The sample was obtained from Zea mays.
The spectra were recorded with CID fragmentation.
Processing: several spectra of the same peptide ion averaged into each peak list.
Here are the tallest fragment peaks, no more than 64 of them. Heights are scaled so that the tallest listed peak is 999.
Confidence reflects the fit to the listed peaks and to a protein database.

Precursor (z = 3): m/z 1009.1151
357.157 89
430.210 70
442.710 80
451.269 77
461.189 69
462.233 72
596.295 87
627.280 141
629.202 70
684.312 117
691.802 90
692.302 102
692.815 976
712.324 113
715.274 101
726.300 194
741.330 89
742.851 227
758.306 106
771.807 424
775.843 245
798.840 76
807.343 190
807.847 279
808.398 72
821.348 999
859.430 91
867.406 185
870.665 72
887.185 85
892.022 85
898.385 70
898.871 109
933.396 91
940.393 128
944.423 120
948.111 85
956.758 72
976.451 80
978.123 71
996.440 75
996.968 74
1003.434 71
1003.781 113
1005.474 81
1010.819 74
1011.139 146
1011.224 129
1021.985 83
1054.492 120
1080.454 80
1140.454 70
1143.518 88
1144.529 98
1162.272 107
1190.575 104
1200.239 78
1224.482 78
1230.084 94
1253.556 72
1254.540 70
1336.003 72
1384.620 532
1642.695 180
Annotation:
- y3 +YIR, 451.27
- y7, 867.41
- y8 +E, 996.44
- y9 +F, 1143.52
- y12 +PGS, 1384.62
- y12(2+), 692.82
- b7, 940.39
- b9 +AE, 1140.45
- b10 +L, 1253.56
- b10(2+), 627.28
- b11(2+) +E, 691.80
- b12(2+) +C(cam), 771.81
- b13(2+) +V, 821.35
- b15(2+) +PG, 898.39
- y5-NH3, 692.30
- y12-NH3(2+), 684.31
- b16-NH3(2+), 933.40
- p-NH3(3+), 1003.43
- int(C(cam)VP), 357.16
- p-NH3(3+) iso1, 1003.78
- y9 iso1, 1144.53
- b10 iso1, 1254.54
Assignment: FWHNPEEAELEC(cam)VPGSFESAEEYIR 90%
Modifications: carbamidomethylation on C12; Bonds covered: 11 of 24; Order not shown by the fragments: F1-E7, A8-E9, P14-G15, S19-E22, Y23-R25